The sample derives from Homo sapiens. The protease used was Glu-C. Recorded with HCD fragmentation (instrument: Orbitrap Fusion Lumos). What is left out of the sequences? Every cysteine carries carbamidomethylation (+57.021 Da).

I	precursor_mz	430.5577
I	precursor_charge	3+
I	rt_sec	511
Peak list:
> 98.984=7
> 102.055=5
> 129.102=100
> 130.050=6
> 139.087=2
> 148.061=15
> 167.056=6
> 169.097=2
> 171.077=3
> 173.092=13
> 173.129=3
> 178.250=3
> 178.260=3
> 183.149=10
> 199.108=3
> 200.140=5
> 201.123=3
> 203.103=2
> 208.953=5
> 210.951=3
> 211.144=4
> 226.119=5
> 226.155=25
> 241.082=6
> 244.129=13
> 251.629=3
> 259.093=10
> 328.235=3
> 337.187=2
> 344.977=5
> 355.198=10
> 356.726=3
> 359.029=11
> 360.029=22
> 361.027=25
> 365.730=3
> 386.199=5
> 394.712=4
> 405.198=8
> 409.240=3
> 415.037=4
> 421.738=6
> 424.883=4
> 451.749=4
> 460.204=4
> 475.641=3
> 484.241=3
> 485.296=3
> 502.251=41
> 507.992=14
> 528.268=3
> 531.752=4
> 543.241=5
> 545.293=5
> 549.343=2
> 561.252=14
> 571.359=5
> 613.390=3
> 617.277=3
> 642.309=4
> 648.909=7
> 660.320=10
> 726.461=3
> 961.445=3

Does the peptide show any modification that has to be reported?
No, nothing to report.

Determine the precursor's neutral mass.
Computed: 1288.651 Da. Method: (m/z − 1.00728) × 3.

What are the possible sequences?
KVTTDKDPKEE
ID confidence: 99%

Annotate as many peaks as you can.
{"y1": 148.061, "y3": 405.198, "y3++": 203.103, "y4": 502.251, "y4++": 251.629, "y5": 617.277, "y8": 961.445, "y9++": 531.752, "b5": 545.293, "b7++": 394.712, "y1-H2O": 130.050, "y2-H2O": 259.093, "y4-H2O": 484.241, "b2-NH3": 211.144, "b5-NH3": 528.268, "b7-NH3++": 386.199, "precursor-NH3+++": 424.883, "internal PKE-H2O": 337.187, "internal PKE": 355.198, "internal TDKD": 460.204, "Imm-E": 102.055}